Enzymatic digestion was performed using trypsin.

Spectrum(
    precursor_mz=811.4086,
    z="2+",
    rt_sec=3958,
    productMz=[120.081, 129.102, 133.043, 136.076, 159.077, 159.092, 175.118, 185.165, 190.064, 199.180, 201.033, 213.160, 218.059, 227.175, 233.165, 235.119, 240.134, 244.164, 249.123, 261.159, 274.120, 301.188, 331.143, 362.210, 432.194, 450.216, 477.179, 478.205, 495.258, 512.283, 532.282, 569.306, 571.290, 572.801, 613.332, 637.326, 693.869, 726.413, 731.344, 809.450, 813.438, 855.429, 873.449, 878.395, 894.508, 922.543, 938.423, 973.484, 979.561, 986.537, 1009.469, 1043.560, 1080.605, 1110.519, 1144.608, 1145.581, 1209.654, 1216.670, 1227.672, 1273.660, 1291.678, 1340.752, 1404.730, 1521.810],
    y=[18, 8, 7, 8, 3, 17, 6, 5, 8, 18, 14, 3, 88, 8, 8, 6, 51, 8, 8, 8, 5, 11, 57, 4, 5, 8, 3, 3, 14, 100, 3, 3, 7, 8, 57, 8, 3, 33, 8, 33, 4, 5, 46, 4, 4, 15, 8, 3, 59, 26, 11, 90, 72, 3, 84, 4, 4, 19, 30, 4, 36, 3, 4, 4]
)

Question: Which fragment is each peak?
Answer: 244.16 -> y2+ +PK, 301.19 -> y3+ +G, 512.28 -> y5+ +PN, 613.33 -> y6+ +T, 726.41 -> y7+ +I, 873.45 -> y8+ +M(ox), 986.54 -> y9+ +L, 1043.56 -> y10+ +G, 1144.61 -> y11+ +T, 572.80 -> y11++, 1291.68 -> y12+ +F, 1404.73 -> y13+ +L, 218.06 -> b2+ +GC(cam), 331.14 -> b3+ +L, 478.21 -> b4+ +F, 1009.47 -> b9+, 1110.52 -> b10+ +T, 129.10 -> y1-H2O+, 495.26 -> y5-NH3+, 809.45 -> y8-CH4SO+, 855.43 -> y8-H2O+, 979.56 -> y10-CH4SO+, 1080.61 -> y11-CH4SO+, 1227.67 -> y12-CH4SO+, 1273.66 -> y12-H2O+, 637.33 -> y12-H2O++, 1340.75 -> y13-CH4SO+, 693.87 -> y13-H2O++, 731.34 -> b7-H2O+, 878.40 -> b8-H2O+, 190.06 -> a2+, 450.22 -> a4+, 159.08 -> int. TG, 233.17 -> int. LF-CO, 249.12 -> int. FT, 261.16 -> int. LF, 274.12 -> int. C(cam)L, 362.21 -> int. LFT, 120.08 -> imm(F), 133.04 -> imm(C(cam))

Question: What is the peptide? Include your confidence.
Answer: GC(cam)LFTGLM(ox)ITPNGPK, probability 99%

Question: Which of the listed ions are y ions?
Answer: y2, y3, y5, y6, y7, y8, y9, y10, y11, y12 and y13.

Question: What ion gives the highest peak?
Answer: Peak m/z 512.283 -> y5+: the last 5 residues (PNGPK), charge 1+.

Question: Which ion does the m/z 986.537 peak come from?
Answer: Peak m/z 986.537 -> y9+: the last 9 residues (LMITPNGPK), charge 1+.

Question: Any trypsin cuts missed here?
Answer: Missed sites: 0.